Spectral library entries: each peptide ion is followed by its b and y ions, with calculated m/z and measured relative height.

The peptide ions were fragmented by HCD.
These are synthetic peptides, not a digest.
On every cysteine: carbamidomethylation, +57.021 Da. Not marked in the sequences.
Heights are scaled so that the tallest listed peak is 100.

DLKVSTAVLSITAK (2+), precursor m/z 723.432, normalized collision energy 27
147.113|3% "y1",218.150|4% "y2",229.118|4% "b2",319.198|11% "y3",357.213|16% "b3"
432.282|4% "y4",456.282|47% "b4",519.314|11% "y5",543.314|8% "b5",609.377|55% "y12 2+"
632.398|11% "y6",644.361|3% "b6",665.919|32% "y13 2+",715.398|8% "b7",731.466|13% "y7"
802.503|15% "y8",814.467|4% "b8",903.551|18% "y9",927.551|5% "b9",990.583|100% "y10"
1014.583|2% "b10",1089.651|64% "y11",1217.746|4% "y12"

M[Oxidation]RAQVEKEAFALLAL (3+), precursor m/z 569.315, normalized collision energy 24
132.102|18% "y1",203.139|32% "y2",316.223|3% "y3",503.239|3% "b4",530.266|1% "b9 2+"
602.308|5% "b5",603.800|3% "b10 2+",639.319|26% "b11 2+",695.861|100% "b12 2+",752.403|42% "b13 2+"
787.922|14% "b14 2+",859.445|1% "b7",988.488|1% "b8"

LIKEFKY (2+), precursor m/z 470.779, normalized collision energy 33
182.081|27% "y1",227.175|14% "b2",310.176|26% "y2",355.270|3% "b3",357.695|18% "y5 2+"
380.242|2% "b6 2+",414.237|61% "y6 2+",457.245|28% "y3",484.313|17% "b4",586.287|21% "y4"
631.381|5% "b5",714.382|100% "y5",759.476|2% "b6",827.466|21% "y6"

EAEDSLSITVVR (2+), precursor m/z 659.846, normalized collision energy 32
175.119|15% "y1",201.087|21% "b2",274.187|11% "y2",330.130|4% "b3",373.256|11% "y3"
445.157|2% "b4",474.303|40% "y4",532.189|3% "b5",587.388|28% "y5",674.420|100% "y6"
787.504|30% "y7",874.536|29% "y8",989.563|29% "y9",1118.605|15% "y10",1189.642|1% "y11"

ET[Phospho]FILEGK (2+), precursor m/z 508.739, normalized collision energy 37
147.113|16% "y1",204.134|100% "y2",280.176|1% "y5 2+",311.064|2% "b2",333.177|51% "y3"
446.261|92% "y4",559.345|43% "y5",706.413|14% "y6"